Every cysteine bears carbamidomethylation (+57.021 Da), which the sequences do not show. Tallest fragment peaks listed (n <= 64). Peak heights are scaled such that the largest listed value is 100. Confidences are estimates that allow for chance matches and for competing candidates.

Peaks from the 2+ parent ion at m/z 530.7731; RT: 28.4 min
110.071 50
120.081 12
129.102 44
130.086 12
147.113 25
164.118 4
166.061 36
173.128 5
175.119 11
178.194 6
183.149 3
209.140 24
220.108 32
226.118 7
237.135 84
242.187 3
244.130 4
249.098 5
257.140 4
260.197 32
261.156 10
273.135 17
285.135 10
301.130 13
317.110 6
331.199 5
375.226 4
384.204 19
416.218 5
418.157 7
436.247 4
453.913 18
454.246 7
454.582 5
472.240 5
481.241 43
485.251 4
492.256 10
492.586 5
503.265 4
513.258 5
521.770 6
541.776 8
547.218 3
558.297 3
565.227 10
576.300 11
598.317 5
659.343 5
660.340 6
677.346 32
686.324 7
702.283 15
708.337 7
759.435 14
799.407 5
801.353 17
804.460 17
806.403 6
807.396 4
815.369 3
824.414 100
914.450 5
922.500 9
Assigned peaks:
mz,ion
147.113,y1
260.197,y2
375.226,y3
576.300,y5
677.346,y6
824.414,y7
481.241,y8++
237.135,b2
384.204,b3
485.251,b4
686.324,b6
801.353,b7
129.102,y1-H2O
130.086,y1-NH3
242.187,y2-H2O
472.240,y4-NH3
659.343,y6-H2O
806.403,y7-H2O
807.396,y7-NH3
209.140,a2
521.770,precursor-H2O++
257.140,int. HF-CO
285.135,int. HF
317.110,int. SND
418.157,int. TSND
110.071,imm(H)
120.081,imm(F)
Interpretation: VHFTSNDLK [0.99]
Mods: none | Formula: C47H73N13O15 | Explained intensity: 63% | Species: Homo sapiens | Observed mass: 1059.532 Da | Order not fixed by the main ion series: S5-N6

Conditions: Sample organism: Homo sapiens. Sample conditions: material: retinal pigment epithelium, organelle-enriched fraction; clinical group: early AMD (Minnesota Grading System stage 2). The protein sample was treated with trypsin for digestion. MS/MS acquired on Orbitrap Fusion Lumos.